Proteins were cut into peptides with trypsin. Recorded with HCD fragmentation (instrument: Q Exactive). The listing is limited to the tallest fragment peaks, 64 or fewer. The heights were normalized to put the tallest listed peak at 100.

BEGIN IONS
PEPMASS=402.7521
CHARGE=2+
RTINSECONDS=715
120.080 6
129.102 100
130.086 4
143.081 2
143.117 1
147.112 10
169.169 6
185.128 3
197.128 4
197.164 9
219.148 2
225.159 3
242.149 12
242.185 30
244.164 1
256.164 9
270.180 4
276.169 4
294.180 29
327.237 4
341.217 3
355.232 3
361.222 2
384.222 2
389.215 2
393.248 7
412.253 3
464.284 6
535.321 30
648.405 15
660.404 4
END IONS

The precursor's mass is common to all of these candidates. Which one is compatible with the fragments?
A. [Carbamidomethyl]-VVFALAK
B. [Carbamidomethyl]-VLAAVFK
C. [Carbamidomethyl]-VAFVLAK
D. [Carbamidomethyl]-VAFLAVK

B, that is, [Carbamidomethyl]-VLAAVFK.

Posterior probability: 0.90
Matched peaks: 147.112 y1+, 294.180 y2+, 393.248 y3+, 464.284 y4+, 535.321 y5+, 648.405 y6+, 270.180 b2+, 341.217 b3+, 412.253 b4+, 130.086 y1-NH3+, 276.169 y2-H2O+, 129.102 a1+, 242.185 a2+, 143.081 int. AA, 185.128 int. LA, 242.149 int. AAV, 256.164 int. LAA, 355.232 int. LAAV, 389.215 int. AAVF, 120.080 Imm-F